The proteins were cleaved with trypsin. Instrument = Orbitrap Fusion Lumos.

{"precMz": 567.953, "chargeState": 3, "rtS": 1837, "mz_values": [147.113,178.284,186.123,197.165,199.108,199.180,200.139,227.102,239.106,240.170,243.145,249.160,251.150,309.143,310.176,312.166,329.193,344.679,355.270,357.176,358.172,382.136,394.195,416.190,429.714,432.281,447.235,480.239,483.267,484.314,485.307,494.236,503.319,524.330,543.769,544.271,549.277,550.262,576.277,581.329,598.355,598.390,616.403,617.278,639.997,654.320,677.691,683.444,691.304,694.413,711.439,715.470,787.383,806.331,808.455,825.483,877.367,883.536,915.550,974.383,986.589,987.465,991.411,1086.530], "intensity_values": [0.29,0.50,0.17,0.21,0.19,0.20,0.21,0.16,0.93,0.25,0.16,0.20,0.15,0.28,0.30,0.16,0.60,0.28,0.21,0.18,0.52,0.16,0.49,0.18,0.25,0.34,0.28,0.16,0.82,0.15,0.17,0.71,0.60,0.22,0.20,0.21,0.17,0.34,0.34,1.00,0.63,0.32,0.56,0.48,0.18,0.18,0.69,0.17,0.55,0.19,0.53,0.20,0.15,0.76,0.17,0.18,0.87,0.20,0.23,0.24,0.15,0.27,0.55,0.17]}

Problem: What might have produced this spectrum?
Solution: KLLENLNADDEHYK 0.99

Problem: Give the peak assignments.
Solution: 147.11 (y1), 310.18 (y2), 355.27 (b3), 357.18 (int LEN), 382.14 (int DEH), 447.24 (y3), 484.31 (b4), 576.28 (y4), 581.33 (b5-17), 598.36 (b5), 683.44 (a6), 691.30 (y5), 694.41 (b6-17), 711.44 (b6), 787.38 (y13^2+), 806.33 (y6), 808.46 (b7-17), 825.48 (b7), 877.37 (y7), 974.38 (y8-17), 991.41 (y8)

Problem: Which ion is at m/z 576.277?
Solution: m/z 576.277 = y4; the last 4 residues (EHYK), charge 1+.

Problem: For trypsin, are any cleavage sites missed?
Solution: 1, after K1.